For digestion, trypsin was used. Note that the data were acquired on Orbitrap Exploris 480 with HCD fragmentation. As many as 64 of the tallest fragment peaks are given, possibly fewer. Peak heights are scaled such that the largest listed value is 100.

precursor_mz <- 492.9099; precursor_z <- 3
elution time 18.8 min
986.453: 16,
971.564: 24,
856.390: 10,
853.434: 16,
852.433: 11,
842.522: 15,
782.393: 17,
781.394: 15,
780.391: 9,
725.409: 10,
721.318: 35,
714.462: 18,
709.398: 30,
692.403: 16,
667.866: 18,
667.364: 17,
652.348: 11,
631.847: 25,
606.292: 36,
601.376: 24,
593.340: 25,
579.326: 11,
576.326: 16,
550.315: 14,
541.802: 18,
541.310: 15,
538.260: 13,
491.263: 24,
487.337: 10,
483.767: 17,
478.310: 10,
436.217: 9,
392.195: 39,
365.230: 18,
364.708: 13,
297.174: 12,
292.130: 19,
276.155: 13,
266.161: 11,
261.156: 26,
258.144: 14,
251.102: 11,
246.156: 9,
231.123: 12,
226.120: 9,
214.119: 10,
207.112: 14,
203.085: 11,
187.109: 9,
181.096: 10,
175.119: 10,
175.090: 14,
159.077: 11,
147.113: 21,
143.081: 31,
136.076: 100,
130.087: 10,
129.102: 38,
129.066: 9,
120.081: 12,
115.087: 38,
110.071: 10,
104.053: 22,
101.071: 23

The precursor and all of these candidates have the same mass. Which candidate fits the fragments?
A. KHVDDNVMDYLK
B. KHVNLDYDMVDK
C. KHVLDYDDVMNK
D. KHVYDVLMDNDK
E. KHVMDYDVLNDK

Candidate C: KHVLDYDDVMNK.

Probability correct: 0.99
Explained peaks:
104.05	immonium M
110.07	immonium H
129.10	y1-H2O
130.09	y1-NH3
136.08	immonium Y
147.11	y1
261.16	y2
266.16	b2
297.17	b5++
365.23	b3
392.20	y3
436.22	b7++
478.31	b4
491.26	y4
593.34	b5
606.29	y5
721.32	y6
986.45	b8
Probable co-eluting peptide: AAAYQEQINAIRK (3+), giving b2 143.08, b3 214.12, y4 487.34, y5 601.38, y6 714.46, y7 842.52, y8 971.56